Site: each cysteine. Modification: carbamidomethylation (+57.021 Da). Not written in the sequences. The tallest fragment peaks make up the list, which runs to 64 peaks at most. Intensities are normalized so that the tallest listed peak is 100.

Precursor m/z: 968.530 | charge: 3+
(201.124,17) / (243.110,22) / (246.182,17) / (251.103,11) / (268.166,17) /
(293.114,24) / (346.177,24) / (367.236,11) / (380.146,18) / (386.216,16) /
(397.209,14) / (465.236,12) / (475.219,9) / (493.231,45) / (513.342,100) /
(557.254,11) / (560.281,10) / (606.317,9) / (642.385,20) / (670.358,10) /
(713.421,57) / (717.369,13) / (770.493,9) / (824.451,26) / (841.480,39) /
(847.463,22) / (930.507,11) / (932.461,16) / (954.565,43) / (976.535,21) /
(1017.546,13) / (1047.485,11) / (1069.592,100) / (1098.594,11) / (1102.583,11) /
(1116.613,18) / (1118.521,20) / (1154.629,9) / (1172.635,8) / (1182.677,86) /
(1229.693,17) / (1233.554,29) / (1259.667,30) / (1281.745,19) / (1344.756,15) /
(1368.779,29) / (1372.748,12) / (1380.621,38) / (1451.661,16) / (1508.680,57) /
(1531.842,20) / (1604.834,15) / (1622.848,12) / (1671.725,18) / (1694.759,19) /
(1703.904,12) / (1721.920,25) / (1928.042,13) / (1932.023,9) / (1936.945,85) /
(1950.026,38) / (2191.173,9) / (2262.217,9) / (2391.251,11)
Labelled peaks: 513.342 = y5, 1069.592 = y10, 1182.677 = y11, 713.421 = y7, 493.231 = b4, 954.565 = y9, 841.480 = y8, 1950.026 = b17, 1259.667 = b11, 1368.779 = y13, 824.451 = y8-NH3, 1721.920 = b15, 346.177 = b3-H2O, 293.114 = YE internal, 1531.842 = y14, 642.385 = y6, 1281.745 = y12, 380.146 = SYE internal, 268.166 = PAV internal, 246.182 = y2, 201.124 = b2, 1344.756 = a12, 1604.834 = b14-H2O, 397.209 = PEGI internal, 1928.042 = y18, 1703.904 = b15-H2O, 1372.748 = b12, 1622.848 = b14, 465.236 = a4, 2391.251 = b21, 367.236 = PAVV internal, 251.103 = SY internal, 606.317 = b5, 2191.173 = b19, 1932.023 = b17-H2O, 475.219 = b4-H2O, 2262.217 = b20
Likeliest peptide: LSYEINKKPEGIYSVIDLQAEPAVVK [99%]
Mods: none
Chemical formula: C133H215N31O41
Monoisotopic mass: 2902.5692 Da
Bond coverage: 16 of 25
Protein: Small ribosomal subunit protein bS6 (rpsF, A0ABY3Z2J7)
Position in protein: 48-73
Protein's organism: Streptomyces rimosus

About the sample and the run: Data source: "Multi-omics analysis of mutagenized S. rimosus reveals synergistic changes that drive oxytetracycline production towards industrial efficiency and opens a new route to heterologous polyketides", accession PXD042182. The sample was sourced from Streptomyces rimosus subsp. rimosus. Proteins were subjected to digestion with trypsin. Measured on Q Exactive HF. Peaks come from MaxQuant's processed lists, in which most multiply charged fragments are given as 1+.